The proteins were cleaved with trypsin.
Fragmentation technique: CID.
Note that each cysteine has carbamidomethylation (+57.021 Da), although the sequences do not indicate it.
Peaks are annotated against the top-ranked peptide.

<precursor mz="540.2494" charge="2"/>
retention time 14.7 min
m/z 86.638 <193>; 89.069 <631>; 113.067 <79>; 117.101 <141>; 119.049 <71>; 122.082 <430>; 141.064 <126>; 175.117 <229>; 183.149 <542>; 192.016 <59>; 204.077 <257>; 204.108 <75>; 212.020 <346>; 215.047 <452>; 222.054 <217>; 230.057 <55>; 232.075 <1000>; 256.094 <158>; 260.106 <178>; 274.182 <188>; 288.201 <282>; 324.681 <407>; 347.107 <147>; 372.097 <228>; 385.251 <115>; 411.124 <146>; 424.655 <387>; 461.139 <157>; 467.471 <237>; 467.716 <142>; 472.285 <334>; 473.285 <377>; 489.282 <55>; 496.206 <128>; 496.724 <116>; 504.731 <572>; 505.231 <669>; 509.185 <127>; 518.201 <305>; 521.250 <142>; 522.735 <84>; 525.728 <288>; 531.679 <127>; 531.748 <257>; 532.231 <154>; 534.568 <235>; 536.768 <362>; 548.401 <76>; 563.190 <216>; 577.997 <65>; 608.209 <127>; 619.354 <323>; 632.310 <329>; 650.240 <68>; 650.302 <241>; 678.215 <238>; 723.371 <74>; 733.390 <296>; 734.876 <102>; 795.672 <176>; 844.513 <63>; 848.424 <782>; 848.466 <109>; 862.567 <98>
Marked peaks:
- 175.117: y1 +R
- 288.201: y2 +I
- 385.251: y3 +P
- 472.285: y4 +S
- 619.354: y5 +F
- 733.390: y6 +N
- 848.424: y7 +D
- 504.731: y8²⁺ +C
- 232.075: b2 +AC
- 347.107: b3 +D
- 461.139: b4 +N
- 608.209: b5 +F
- 496.206: y8-NH3²⁺
- 678.215: b6-NH3
- 204.077: a2
- 531.748: precursor-NH3²⁺
- 505.231: y8²⁺ 13C
Leading candidate: ACDNFSPIR
Conf.: 99%
Monoisotopic mass: 1078.4866 Da | Mass error: -2.2 ppm | Share of listed intensity explained: 38% | Cleavages seen: 8 of 8 | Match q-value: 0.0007 | Order not fixed by the main ion series: none